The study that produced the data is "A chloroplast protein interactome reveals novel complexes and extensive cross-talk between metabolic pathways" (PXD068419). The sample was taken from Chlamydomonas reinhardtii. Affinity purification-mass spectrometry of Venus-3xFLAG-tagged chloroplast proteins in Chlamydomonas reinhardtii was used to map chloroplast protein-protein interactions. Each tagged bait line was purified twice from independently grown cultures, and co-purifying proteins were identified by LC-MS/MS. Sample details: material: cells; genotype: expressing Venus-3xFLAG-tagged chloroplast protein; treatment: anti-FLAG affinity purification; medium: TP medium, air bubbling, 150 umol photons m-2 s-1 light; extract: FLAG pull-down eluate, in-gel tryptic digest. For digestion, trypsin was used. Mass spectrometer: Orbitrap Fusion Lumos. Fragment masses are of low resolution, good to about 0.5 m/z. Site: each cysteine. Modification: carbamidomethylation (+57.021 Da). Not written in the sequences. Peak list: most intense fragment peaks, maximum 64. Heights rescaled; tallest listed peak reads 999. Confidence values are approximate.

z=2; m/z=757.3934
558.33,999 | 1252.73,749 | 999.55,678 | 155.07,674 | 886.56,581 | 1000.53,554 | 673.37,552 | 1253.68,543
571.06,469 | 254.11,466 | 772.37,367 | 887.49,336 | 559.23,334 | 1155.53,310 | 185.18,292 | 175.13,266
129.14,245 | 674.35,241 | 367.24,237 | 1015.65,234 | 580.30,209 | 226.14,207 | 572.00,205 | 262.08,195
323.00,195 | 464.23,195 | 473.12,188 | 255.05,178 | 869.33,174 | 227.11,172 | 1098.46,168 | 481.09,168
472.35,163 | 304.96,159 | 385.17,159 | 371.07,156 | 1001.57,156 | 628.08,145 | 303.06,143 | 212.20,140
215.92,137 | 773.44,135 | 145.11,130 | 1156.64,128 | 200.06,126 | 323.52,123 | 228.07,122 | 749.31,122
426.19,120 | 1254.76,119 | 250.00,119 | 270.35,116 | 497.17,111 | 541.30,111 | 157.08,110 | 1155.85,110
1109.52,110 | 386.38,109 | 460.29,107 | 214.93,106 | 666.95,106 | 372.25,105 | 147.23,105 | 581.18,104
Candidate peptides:
#1 TCPGVLNVDVGVQR (confidence 99%)
PTMs: only the fixed ones
Chemical formula: C63H108N20O21S
Theoretical neutral mass: 1512.7719 Da
Precursor mass error: +0.3 ppm
Matched intensity: 45%
Organism: Chlamydomonas reinhardtii
Measured neutral mass: 1512.772 Da
Stretches of unproven order: T1-C2, G4-V5, V10-V12
Interpreted peaks: {"175.13": "y1", "303.06": "y2", "558.33": "y5", "673.37": "y6", "772.37": "y7", "886.56": "y8", "999.55": "y9", "1155.53": "y11", "1252.73": "y12", "262.08": "b2", "157.08": "y1-18", "385.17": "y3-17", "541.30": "y5-17", "497.17": "b5-18", "559.23": "y5+i", "674.35": "y6+i", "773.44": "y7+i", "887.49": "y8+i", "1253.68": "y12+i"}